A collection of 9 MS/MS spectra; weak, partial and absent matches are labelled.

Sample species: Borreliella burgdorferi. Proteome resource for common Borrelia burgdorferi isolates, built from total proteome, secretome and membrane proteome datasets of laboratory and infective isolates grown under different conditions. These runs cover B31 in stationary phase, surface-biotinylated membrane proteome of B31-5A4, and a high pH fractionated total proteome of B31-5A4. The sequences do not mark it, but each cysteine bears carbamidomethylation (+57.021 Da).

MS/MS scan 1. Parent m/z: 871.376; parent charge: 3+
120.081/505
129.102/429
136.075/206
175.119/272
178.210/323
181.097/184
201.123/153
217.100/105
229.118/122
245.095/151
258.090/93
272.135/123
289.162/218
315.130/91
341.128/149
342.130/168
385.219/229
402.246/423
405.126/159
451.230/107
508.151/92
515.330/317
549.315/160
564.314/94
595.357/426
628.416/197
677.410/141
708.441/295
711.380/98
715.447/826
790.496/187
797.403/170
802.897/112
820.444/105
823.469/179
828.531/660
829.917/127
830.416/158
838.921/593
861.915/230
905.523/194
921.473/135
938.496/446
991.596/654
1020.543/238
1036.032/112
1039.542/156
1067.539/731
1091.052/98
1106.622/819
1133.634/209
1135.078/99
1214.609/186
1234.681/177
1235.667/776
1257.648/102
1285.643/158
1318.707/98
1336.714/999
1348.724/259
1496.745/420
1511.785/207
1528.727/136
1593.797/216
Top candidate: KPES[Phospho]ERMPCT[Phospho]EDYLSLILNR via the M+1 peak
Conf.: confident
Runners-up: nothing close
Intensity explained: 34%; Precursor neutral mass: 2611.106 Da (M+1 peak)
Matched peaks: 136.075 immonium Y; 175.119 y1; 272.135 y2-NH3; 289.162 y2; 385.219 y3-NH3; 402.246 y3; 515.330 y4; 628.416 y5; 715.447 y6; 828.531 y7; 991.596 y8; 1106.622 y9; 1235.667 y10; 1318.707 y11-H3PO4

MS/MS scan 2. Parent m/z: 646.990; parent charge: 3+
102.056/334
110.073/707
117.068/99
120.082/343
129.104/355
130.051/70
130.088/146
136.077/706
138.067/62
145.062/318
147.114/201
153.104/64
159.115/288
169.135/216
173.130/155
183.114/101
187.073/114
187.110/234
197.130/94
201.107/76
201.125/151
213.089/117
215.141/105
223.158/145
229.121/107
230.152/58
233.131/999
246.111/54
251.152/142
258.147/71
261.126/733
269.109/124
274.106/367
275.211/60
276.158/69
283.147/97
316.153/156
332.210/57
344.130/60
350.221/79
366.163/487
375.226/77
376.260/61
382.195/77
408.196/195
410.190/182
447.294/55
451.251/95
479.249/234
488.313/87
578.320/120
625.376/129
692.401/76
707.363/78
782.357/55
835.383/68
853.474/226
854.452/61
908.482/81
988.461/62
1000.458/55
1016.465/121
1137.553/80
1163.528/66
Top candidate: no reliable match
Precursor neutral mass: 1937.948 Da

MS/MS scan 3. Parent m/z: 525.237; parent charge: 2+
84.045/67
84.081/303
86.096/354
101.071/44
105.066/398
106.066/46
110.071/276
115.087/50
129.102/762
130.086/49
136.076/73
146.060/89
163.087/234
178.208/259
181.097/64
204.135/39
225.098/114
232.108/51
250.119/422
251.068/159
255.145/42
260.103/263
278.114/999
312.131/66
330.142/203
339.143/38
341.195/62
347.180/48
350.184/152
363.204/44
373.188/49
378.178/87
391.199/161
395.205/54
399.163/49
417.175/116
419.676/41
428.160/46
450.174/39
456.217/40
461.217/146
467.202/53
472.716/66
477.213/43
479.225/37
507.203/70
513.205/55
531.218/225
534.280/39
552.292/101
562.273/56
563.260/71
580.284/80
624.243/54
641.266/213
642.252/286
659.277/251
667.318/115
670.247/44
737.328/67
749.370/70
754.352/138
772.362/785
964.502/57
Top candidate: no peptide assigned
Precursor neutral mass: 1048.459 Da

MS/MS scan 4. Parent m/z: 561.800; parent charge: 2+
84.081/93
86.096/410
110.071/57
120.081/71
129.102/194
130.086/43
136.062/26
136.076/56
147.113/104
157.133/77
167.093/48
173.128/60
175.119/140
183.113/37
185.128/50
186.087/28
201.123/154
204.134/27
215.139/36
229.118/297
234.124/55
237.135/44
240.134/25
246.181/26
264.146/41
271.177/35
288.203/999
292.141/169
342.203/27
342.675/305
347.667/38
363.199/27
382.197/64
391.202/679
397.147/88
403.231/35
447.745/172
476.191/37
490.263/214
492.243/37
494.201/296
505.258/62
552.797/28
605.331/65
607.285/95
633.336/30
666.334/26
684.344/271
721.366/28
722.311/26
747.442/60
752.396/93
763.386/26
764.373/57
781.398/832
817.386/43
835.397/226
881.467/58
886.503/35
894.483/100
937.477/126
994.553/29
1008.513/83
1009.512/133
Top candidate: LDKPT[Phospho]ISIR
Conf.: leaning
Runners-up: LDKPTIS[Phospho]IR, doubtful
Precursor neutral mass: 1121.585 Da
Matched peaks under the best match: 84.081 immonium K-NH3; 86.096 immonium L/I; 175.119 y1; 201.123 a2; 229.118 b2; 271.177 y2-NH3; 288.203 y2; 447.745 y7²⁺; 505.258 y8²⁺; 552.797 p-H2O²⁺; 817.386 b7-H2O; 835.397 b7; 894.483 y7; 1009.512 y8

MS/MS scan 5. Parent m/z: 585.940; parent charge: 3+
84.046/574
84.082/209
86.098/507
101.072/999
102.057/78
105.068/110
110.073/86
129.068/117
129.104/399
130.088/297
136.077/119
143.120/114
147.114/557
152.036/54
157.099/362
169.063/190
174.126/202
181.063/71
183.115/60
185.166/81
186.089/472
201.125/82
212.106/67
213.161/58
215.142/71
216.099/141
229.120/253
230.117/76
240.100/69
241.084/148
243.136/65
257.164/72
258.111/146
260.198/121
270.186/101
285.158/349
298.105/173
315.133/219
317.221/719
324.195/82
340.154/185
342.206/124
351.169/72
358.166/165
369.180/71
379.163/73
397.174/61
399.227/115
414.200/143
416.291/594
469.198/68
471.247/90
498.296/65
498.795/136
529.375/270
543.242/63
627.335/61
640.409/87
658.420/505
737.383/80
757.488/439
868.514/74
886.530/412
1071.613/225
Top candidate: unidentified
Precursor neutral mass: 1754.798 Da

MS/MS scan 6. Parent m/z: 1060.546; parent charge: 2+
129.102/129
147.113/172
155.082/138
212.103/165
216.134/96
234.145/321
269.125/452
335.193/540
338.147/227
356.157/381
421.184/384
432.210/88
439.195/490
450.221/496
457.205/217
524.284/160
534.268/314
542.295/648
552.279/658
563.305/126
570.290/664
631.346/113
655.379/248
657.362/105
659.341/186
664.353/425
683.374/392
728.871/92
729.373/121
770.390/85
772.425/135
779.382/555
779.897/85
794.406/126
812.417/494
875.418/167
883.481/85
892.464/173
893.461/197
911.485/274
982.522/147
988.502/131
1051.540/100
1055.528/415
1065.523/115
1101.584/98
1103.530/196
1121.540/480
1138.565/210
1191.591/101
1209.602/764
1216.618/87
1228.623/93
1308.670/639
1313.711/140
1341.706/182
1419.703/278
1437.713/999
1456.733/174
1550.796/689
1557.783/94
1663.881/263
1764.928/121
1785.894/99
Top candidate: not identified
Precursor neutral mass: 2119.077 Da

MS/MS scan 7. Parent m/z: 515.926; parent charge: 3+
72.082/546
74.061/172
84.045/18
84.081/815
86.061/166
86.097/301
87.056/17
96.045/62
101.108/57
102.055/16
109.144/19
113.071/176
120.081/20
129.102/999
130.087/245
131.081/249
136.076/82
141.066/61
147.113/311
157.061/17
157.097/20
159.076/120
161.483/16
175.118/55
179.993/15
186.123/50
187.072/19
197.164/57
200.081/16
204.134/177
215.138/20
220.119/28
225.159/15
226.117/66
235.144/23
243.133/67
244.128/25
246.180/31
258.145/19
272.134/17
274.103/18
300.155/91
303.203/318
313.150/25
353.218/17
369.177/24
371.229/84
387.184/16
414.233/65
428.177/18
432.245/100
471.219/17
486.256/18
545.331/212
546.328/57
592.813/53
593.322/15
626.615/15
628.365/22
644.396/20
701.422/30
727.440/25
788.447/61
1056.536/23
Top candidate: no peptide assigned
Precursor neutral mass: 1544.756 Da

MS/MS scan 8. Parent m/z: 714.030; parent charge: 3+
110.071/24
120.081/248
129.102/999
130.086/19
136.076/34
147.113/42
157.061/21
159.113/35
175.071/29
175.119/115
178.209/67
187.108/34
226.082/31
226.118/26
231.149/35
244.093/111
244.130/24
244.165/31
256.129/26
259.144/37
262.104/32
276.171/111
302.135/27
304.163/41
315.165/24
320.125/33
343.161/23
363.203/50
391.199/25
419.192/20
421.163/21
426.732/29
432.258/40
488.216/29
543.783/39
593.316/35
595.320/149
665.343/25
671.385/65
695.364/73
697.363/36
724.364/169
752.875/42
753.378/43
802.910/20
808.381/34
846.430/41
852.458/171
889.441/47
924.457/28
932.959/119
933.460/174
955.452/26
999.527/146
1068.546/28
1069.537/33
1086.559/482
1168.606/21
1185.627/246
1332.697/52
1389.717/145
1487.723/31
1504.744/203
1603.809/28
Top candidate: unidentified
Precursor neutral mass: 2139.068 Da

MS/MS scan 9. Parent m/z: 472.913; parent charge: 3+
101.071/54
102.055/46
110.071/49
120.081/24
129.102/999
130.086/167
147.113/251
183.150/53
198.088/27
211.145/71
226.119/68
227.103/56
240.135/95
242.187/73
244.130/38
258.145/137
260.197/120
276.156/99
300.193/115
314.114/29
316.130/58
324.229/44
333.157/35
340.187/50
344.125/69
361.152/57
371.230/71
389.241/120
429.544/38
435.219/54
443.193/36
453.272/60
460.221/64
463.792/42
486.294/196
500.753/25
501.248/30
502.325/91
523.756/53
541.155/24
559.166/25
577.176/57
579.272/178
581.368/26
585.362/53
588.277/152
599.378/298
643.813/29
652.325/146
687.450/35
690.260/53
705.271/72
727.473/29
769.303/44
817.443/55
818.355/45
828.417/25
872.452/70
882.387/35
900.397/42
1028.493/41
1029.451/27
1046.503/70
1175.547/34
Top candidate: no confident match
Precursor neutral mass: 1415.717 Da